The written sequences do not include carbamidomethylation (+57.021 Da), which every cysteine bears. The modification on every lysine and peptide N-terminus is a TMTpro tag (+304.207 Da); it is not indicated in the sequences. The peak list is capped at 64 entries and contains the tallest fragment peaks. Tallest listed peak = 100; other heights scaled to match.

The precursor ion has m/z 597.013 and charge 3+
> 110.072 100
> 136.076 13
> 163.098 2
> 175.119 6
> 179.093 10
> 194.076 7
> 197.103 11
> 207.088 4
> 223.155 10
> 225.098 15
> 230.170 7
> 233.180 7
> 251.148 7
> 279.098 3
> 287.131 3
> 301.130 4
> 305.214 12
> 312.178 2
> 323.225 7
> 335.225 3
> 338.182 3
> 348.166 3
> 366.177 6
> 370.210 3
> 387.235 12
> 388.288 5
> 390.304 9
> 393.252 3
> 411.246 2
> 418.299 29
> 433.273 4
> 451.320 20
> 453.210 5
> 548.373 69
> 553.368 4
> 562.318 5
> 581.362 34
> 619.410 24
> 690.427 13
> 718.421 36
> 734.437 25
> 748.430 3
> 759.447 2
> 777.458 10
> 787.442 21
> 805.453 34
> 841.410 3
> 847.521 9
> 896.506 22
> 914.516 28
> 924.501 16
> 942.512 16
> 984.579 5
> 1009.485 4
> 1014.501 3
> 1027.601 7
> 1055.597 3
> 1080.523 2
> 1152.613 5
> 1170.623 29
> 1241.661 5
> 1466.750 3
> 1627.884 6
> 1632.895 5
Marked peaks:
- 451.320: y1 +K
- 548.373: y2 +P
- 619.410: y3 +A
- 734.437: y4 +D
- 847.521: y5 +I
- 984.579: y6 +H
- 418.299: b1 +I
- 581.362: b2 +Y
- 718.421: b3 +H
- 805.453: b4 +S
- 942.512: b5 +H
- 1055.597: b6 +I
- 1170.623: b7 +D
- 1241.661: b8 +A
- 787.442: b4-H2O
- 924.501: b5-H2O
- 1152.613: b7-H2O
- 390.304: a1
- 553.368: a2
- 690.427: a3
- 777.458: a4
- 914.516: a5
- 1027.601: a6
- 197.103: int HS-CO
- 207.088: int HS-H2O
- 223.155: int HI-CO
- 225.098: int HS
- 251.148: int HI
- 301.130: int YH
- 338.182: int SHI
- 366.177: int HID
- 453.210: int SHID
- 110.072: immonium H
- 136.076: immonium Y
- 305.214: whole tag
Proposed sequence: IYHSHIDAPK
How sure: very strong
Elemental formula: C70[13C]14H131N17[15N]4O21; Theoretical neutral mass: 1788.0179 Da; Backbone bonds with an ion: 9 of 9; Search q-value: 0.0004; Source protein: Ceruloplasmin-like (LOC103065273, A0A9F2RBC3); Observed mass: 1788.017 Da; Residues whose order the peaks leave open: none

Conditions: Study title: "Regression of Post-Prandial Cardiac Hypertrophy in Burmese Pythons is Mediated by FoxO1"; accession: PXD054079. The sample is from Python bivittatus. Conditions of this sample: material: heart ventricle tissue; mixed: pooled feeding timepoints (TMT multiplex). The peptides come from proteins digested with trypsin. Instrument: Q Exactive HF-X. The software merged each recognised isotope cluster into one peak at charge 1.